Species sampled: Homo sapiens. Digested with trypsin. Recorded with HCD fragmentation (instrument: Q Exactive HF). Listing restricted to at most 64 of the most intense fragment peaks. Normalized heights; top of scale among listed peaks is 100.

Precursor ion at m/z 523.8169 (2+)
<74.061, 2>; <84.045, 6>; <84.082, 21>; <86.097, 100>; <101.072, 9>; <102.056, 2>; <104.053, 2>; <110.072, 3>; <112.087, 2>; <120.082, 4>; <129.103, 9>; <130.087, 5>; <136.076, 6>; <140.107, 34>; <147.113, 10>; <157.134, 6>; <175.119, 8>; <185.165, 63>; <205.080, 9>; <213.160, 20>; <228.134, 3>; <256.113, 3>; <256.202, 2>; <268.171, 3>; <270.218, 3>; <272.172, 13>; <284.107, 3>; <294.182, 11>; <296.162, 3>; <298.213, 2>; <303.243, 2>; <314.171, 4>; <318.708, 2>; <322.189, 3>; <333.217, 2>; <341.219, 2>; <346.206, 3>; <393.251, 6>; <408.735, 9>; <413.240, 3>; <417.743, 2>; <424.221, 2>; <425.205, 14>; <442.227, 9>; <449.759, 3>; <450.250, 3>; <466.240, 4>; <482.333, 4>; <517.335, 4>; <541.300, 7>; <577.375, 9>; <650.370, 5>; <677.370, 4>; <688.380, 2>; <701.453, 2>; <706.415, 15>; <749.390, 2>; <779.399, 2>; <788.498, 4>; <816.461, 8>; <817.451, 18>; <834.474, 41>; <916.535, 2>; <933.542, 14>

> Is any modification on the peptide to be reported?
Yep: propionylation on K5.

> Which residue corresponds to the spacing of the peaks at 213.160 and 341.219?
Subtraction gives 128.059, which matches the residue mass of glutamine (Q) (128.059).

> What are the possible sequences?
IVQEK[Propionyl]VFK (strong)

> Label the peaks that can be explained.
* 86.097 = L/I immonium
* 185.165 = a2
* 834.474 = y6
* 84.082 = K-NH3 immonium
* 213.160 = b2
* 817.451 = y6-NH3
* 706.415 = y5
* 933.542 = y7
* 294.182 = y2
* 147.113 = y1
* 408.735 = y6-H2O++
* 577.375 = y4
* 101.072 = Q immonium
* 129.103 = y1-H2O
* 816.461 = y6-H2O
* 541.300 = int VQEK[Propionyl]
* 393.251 = y3
* 84.045 = E-H2O immonium
* 130.087 = y1-NH3
* 314.171 = int EK[Propionyl]
* 120.082 = F immonium
* 413.240 = int EK[Propionyl]V
* 296.162 = int EK[Propionyl]-H2O
* 228.134 = int VQ
* 417.743 = y6++
* 341.219 = b3
* 102.056 = E immonium

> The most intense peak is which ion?
It is L/I immonium at m/z 86.097: the immonium ion of leucine or isoleucine.

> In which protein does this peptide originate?
Immunoglobulin-binding protein 1 family member C (IGBP1C, A0A1W2PR95), residues 39 to 46; number of other genes with the same peptide: 1.

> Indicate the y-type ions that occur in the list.
y1, y2, y3, y4, y5, y6 and y7.

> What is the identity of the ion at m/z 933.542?
The annotation at m/z 933.542 is y7, which stands for the last 7 residues (VQEKVFK), charge 1+.